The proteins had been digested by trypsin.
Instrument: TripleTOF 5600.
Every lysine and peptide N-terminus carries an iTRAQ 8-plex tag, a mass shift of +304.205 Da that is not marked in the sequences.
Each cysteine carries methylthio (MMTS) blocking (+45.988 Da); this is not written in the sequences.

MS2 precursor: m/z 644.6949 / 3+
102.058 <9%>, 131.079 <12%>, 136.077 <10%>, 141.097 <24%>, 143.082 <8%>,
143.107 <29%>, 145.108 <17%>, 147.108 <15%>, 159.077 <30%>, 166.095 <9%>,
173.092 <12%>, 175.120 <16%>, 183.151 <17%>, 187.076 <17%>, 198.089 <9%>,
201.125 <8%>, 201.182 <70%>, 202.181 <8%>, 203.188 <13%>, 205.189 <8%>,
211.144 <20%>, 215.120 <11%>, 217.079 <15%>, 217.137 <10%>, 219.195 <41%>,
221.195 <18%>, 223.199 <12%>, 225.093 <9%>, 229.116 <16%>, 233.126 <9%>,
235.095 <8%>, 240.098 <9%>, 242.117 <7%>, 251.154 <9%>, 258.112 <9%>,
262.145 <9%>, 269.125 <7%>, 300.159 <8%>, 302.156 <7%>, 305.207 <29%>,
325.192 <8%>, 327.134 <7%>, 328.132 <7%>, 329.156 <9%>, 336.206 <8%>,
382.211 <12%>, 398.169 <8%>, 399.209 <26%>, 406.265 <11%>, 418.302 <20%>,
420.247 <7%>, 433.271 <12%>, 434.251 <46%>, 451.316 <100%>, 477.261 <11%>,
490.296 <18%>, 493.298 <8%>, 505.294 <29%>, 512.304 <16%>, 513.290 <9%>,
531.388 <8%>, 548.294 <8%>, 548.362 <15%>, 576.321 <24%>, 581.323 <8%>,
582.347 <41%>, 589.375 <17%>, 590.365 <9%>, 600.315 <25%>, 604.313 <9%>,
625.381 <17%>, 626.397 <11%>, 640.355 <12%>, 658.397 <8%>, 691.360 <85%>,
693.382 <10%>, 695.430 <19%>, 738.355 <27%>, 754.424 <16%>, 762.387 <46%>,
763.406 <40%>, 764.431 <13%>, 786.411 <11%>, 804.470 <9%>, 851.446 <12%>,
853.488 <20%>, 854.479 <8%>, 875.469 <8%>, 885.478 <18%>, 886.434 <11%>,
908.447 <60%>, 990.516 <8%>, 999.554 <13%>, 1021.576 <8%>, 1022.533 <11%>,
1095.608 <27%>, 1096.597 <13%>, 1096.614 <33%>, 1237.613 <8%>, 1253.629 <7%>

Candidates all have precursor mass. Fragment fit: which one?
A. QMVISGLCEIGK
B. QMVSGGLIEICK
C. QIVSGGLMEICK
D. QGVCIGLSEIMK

Answer: D
How many b and y ions does each candidate match? 2 for A, 3 for B, 3 for C and 9 for D.

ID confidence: highly likely
Marked peaks:
b1: 433.271
y1: 451.316
b2: 490.296
y2: 582.347
y3: 695.430
b4: 738.355
b5: 851.446
b6: 908.447
b9: 1237.613